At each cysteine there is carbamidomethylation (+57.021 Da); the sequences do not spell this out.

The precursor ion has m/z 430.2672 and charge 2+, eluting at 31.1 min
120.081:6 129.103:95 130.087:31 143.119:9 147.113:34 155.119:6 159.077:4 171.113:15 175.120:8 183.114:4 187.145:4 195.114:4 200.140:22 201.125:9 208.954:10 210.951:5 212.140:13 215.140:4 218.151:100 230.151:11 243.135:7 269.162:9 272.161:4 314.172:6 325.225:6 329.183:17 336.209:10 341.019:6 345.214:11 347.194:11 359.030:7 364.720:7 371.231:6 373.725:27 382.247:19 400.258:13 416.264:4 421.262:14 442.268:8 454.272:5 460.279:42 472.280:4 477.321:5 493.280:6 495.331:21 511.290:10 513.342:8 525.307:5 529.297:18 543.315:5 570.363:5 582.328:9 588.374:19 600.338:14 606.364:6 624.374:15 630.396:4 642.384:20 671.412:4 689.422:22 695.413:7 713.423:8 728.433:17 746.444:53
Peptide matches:
#1 LGTKLEAK: 99%
Mods: none; Calculated monoisotopic mass: 858.5175 Da; Explained intensity: 82%; Cleavages seen: 7 of 7; Source protein: TNF receptor-associated factor 2 (TRAF2, Q12933); Order taken from the database: none
Labelled peaks:
m/z 129.10: y1-18
m/z 130.09: y1-17
m/z 143.12: a2
m/z 147.11: y1
m/z 159.08: int GT
m/z 171.11: b2
m/z 200.14: y2-18
m/z 201.13: y2-17
m/z 212.14: int TK-18
m/z 215.14: int LE-28
m/z 218.15: y2
m/z 230.15: int TK
m/z 243.14: int LE
m/z 272.16: b3
m/z 314.17: int LEA
m/z 329.18: y3-18
m/z 336.21: y6-18(2+)
m/z 345.21: y6(2+)
m/z 347.19: y3
m/z 364.72: y7-18(2+)
m/z 371.23: int KLE
m/z 373.73: y7(2+)
m/z 382.25: b4-18
m/z 400.26: b4
m/z 421.26: prec-18(2+)
m/z 442.27: y4-18
m/z 460.28: y4
m/z 472.28: int TKLE
m/z 495.33: b5-18
m/z 513.34: b5
m/z 570.36: y5-18
m/z 588.37: y5
m/z 624.37: b6-18
m/z 642.38: b6
m/z 671.41: y6-18
m/z 689.42: y6
m/z 695.41: b7-18
m/z 713.42: b7
m/z 728.43: y7-18
m/z 746.44: y7

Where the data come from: Sample: Homo sapiens. Acquired with HCD fragmentation.